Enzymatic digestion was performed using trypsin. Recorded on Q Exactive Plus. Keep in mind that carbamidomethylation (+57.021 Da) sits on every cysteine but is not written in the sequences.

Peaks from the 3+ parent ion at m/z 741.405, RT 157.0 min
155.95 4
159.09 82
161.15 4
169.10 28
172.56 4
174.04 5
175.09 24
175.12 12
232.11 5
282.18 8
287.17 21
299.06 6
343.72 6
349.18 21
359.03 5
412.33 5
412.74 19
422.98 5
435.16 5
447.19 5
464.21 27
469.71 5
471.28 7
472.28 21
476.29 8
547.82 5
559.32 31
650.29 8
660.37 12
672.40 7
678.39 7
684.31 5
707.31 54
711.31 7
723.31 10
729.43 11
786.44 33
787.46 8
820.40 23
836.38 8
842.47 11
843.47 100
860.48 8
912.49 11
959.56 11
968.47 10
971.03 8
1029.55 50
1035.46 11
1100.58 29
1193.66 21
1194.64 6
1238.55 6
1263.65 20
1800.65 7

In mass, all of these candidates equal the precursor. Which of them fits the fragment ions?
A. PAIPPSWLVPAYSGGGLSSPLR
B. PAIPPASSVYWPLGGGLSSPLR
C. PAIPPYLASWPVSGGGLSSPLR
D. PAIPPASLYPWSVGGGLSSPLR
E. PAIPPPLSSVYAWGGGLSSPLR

E, that is, PAIPPPLSSVYAWGGGLSSPLR. Matching b and y ions: 11 for A, 11 for B, 11 for C, 11 for D and 16 for E.

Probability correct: 0.99
Ions assigned:
* 159.09 = Imm-W
* 169.10 = b(2)
* 175.12 = y(1)
* 282.18 = b(3)
* 472.28 = y(4)
* 476.29 = b(5)
* 559.32 = y(5)
* 672.40 = y(6)
* 729.43 = y(7)
* 786.44 = y(8)
* 842.47 = b(9)-H2O
* 843.47 = y(9)
* 860.48 = b(9)
* 959.56 = b(10)
* 1029.55 = y(10)
* 1100.58 = y(11)
* 1193.66 = b(12)
* 1263.65 = y(12)